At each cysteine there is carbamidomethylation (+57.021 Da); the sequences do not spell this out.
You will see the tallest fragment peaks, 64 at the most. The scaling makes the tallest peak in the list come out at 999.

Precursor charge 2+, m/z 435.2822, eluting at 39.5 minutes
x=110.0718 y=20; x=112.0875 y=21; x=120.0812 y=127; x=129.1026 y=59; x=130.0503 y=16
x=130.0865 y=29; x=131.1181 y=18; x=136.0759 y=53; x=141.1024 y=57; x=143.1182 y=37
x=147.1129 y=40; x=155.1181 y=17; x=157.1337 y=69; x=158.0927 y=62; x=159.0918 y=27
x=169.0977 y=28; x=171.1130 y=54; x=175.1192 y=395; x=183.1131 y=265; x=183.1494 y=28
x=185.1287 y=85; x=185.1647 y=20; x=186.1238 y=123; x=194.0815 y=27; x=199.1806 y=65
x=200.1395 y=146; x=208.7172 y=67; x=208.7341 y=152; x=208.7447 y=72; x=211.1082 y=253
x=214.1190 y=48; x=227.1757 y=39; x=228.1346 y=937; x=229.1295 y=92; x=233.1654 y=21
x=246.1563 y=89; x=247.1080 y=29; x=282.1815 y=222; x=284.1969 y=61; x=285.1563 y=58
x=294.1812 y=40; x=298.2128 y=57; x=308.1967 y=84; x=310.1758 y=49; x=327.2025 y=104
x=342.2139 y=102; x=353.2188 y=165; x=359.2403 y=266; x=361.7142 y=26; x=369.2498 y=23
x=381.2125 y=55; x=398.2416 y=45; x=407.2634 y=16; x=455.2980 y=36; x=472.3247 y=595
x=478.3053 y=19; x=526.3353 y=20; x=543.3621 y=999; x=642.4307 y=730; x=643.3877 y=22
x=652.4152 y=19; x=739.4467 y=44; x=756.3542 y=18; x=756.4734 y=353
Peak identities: y1 +R = 175.1192, y2 +A = 246.1563, y3 +L = 359.2403, y4 +I = 472.3247, y5 +A = 543.3621, y6 +V = 642.4307, y7 +N = 756.4734, b2 +LN = 228.1346, b3 +V = 327.2025, b4 +A = 398.2416, y1-NH3 = 158.0927, y2-NH3 = 229.1295, y3-NH3 = 342.2139, y4-NH3 = 455.2980, y5-NH3 = 526.3353, y7-NH3 = 739.4467, b2-NH3 = 211.1082, b3-NH3 = 310.1758, b4-NH3 = 381.2125, a2 = 200.1395, internal-VA-CO = 143.1182, internal-AI-CO = 157.1337, internal-VA = 171.1130, internal-AI = 185.1287, internal-NV-CO = 186.1238, internal-IL-CO = 199.1806, internal-NV = 214.1190, internal-IL = 227.1757, internal-VAI = 284.1969, internal-NVA = 285.1563, internal-AIL = 298.2128, internal-AILA = 369.2498, R-NH3 immonium = 112.0875
Peptide call: LNVAILAR
ID confidence: 99%
Theoretical neutral mass: 868.5494 Da | Precursor error: +0.5 ppm | Cleavages seen: 7 of 7 | Observed mass: 868.550 Da

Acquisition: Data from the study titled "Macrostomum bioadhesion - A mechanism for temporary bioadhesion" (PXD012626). Biological source: Macrostomum lignano. Sample details: strain: DV1; material: tail tissue; extract: deglycosylated. Proteins were cut into peptides with trypsin. Setup: Q Exactive, HCD.